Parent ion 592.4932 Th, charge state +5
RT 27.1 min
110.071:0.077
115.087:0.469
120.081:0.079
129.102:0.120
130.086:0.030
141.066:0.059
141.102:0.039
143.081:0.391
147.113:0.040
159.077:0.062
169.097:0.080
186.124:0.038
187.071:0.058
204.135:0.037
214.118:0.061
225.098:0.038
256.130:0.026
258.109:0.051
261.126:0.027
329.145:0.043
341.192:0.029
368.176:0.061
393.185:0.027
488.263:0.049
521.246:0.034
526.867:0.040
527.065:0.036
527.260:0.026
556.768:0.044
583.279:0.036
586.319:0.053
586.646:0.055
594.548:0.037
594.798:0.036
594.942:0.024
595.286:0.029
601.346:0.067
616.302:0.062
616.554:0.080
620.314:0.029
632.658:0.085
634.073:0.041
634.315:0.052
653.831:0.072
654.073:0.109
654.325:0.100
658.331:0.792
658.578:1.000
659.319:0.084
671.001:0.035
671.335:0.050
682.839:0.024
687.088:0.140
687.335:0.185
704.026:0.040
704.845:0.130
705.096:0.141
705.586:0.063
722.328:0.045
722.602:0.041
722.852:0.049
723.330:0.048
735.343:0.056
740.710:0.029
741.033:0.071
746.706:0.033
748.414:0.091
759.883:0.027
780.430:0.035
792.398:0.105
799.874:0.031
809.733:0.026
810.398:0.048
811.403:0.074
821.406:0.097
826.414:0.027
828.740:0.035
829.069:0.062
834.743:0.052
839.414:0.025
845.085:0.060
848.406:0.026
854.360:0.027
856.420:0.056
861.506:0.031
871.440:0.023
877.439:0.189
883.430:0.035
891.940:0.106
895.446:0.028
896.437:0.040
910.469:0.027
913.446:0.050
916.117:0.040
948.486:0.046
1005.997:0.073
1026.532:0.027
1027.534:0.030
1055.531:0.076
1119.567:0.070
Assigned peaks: 110.071 -> immonium H; 115.087 -> a2; 120.081 -> immonium F; 129.102 -> y1-H2O; 130.086 -> y1-NH3; 143.081 -> b2; 147.113 -> y1; 186.124 -> a3; 204.135 -> y2; 214.118 -> b3; 256.130 -> PAS internal; 258.109 -> AAD internal; 329.145 -> b4; 521.246 -> PASHQ internal; 556.768 -> y9^2+; 616.302 -> b18^3+; 620.314 -> PASHQV internal; 632.658 -> y16^3+; 671.001 -> y17^3+; 671.335 -> y17^3+ iso1; 704.026 -> y18^3+; 722.852 -> b15-NH3^2+; 746.706 -> y19^3+; 792.398 -> y20^3+; 799.874 -> y13^2+; 821.406 -> y21^3+; 845.085 -> y22^3+; 856.420 -> y14^2+; 877.439 -> y23^3+; 883.430 -> y15-NH3^2+; 891.940 -> y15^2+; 948.486 -> y16^2+; 1005.997 -> y17^2+; 1055.531 -> y18^2+; 1119.567 -> y19^2+
Proposed peptides:
1. AAADPASHQVDIALTRNDGTC(+71.04)FRWSGK, 0.50
Neutral mass: 2957.430 Da

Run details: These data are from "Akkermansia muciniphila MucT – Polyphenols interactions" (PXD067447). The material is from Akkermansia muciniphila ATCC BAA-835. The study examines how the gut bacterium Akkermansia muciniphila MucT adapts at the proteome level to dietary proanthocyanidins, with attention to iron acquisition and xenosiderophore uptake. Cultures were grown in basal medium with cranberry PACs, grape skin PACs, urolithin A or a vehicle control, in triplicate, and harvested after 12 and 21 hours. Experimental condition: strain: MucT (ATCC BAA-835); material: cells; medium: basal medium; treatment: vehicle control; time: 21 h. Digestion enzyme: trypsin. Recorded with HCD fragmentation (instrument: Orbitrap Exploris 480).